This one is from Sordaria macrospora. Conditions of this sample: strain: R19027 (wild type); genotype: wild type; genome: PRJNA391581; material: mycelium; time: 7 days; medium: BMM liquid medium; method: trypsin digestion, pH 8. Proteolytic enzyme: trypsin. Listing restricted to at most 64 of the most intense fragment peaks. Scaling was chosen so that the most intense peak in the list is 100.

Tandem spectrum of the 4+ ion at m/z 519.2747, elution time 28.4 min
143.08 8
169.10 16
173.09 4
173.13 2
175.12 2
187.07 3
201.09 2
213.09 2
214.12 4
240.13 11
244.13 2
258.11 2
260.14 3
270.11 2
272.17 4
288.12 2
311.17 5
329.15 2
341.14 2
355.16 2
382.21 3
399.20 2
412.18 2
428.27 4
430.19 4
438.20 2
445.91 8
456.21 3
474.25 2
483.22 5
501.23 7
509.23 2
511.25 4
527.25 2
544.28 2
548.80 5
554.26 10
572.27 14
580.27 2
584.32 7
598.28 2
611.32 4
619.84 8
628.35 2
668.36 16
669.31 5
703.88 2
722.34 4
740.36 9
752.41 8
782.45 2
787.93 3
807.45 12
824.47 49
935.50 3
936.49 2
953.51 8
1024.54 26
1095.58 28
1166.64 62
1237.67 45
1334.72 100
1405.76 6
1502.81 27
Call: AAGETAAPAPAAAAEPVAERPR
Reliability: near certain
Not ruled out: none
Mods: none | Chemical formula: C88H144N28O30 | Theoretical neutral mass: 2073.0603 Da | Share of listed intensity explained: 84% | Bond coverage: 16 of 21 | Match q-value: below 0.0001 | Source protein: Eukaryotic translation initiation factor 3 subunit A (TIF32, A0A8S8ZVP5) | Species: Sordaria macrospora
Marked peaks:
ion	m/z
AP internal	169.10
TA internal	173.09
y1	175.12
GE internal	187.07
AE internal	201.09
AAA internal	214.12
AAP internal	240.13
TAA internal	244.13
AGE internal	258.11
GET-H2O internal	270.11
y2	272.17
GET internal	288.12
AAPA internal	311.17
b4	329.15
PAAAA internal	382.21
b5-H2O	412.18
y3	428.27
b5	430.19
b6-H2O	483.22
b6	501.23
PAAAAE internal	511.25
b7-H2O	554.26
b7	572.27
y5-NH3	611.32
y5	628.35
b8	669.31
b9-H2O	722.34
b9	740.36
y7-NH3	807.45
y7	824.47
y8-H2O	935.50
y8-NH3	936.49
y8	953.51
y9	1024.54
y10	1095.58
y11	1166.64
y12	1237.67
y13	1334.72
y14	1405.76
y15	1502.81